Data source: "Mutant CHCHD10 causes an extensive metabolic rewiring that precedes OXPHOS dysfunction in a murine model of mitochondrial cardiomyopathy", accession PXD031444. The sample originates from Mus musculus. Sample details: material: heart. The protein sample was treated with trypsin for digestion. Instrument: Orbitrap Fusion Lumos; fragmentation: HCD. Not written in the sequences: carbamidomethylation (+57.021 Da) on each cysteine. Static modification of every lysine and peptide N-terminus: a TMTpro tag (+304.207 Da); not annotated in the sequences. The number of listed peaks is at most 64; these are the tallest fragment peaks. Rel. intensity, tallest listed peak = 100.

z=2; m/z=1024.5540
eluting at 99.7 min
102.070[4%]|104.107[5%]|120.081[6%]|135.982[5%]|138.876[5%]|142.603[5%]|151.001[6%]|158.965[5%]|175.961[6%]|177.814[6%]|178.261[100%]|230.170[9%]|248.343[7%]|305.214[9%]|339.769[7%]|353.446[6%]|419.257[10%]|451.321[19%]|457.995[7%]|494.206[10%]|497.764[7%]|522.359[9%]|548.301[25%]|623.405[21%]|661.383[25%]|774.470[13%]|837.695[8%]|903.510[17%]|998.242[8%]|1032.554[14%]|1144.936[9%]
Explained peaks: 451.321 (y1 +K) | 522.359 (y2 +A) | 623.405 (y3 +T) | 419.257 (b1 +N) | 548.301 (b2 +E) | 661.383 (b3 +L) | 774.470 (b4 +L) | 903.510 (b5 +E) | 1032.554 (b6 +E) | 120.081 (Imm-F) | 305.214 (intact tag)
Best candidate: NELLEEFMDTAK (fairly high)
Formula: C78[13C]14H148N16[15N]4O29S
Monoisotopic mass: 2047.0793 Da
Mass error: +6.9 ppm
Matched intensity: 43%
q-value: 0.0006
From protein: Small ribosomal subunit protein mS39 (Ptcd3, Q14C51)
Organism: Mus musculus
Measured neutral mass: 2047.093 Da